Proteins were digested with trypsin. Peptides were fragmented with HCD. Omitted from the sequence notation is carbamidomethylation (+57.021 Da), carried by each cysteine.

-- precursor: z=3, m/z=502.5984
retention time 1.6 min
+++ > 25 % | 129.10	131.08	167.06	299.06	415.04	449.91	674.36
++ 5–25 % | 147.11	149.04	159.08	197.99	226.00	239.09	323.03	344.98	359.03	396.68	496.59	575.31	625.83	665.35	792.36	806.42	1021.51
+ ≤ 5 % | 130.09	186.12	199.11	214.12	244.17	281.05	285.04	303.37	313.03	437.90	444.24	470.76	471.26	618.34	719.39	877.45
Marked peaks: 147.11 [y1] | 618.34 [y5] | 719.39 [y6] | 806.42 [y7] | 877.45 [y8] | 1021.51 [y10] | 575.31 [y11^2] | 625.83 [y12^2] | 674.36 [y13^2] | 449.91 [y13^3] | 159.08 [b2] | 129.10 [y1-H2O] | 130.09 [y1-NH3] | 665.35 [y13-H2O^2] | 131.08 [a2] | 496.59 [prec-H2O^3]
Peptide: GTPTKGSASTDDKLK
Chance of being right: 0.99
Formula: C62H108N18O25 | Intensity explained: 41% | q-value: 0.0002 | Measured neutral mass: 1504.773 Da